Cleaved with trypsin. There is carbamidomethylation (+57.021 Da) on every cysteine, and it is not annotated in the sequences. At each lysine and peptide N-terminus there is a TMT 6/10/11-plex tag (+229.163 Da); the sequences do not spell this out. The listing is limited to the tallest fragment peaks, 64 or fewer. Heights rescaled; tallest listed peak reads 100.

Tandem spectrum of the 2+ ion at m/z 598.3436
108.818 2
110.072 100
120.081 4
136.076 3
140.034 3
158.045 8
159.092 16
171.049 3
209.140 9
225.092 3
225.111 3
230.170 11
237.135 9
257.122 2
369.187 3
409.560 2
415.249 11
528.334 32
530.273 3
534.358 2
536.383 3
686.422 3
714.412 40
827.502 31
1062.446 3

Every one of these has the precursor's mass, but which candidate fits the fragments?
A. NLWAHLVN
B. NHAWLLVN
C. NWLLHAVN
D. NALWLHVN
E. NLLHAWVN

NALWLHVN (D).

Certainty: high
Fragment ions:
| m/z | ion |
|---|---|
| 110.072 | imm H |
| 159.092 | imm W |
| 209.140 | int. HV-CO |
| 230.170 | tag ion |
| 237.135 | int. HV |
| 369.187 | y3 |
| 415.249 | b2 |
| 528.334 | b3 |
| 686.422 | a4 |
| 714.412 | b4 |
| 827.502 | b5 |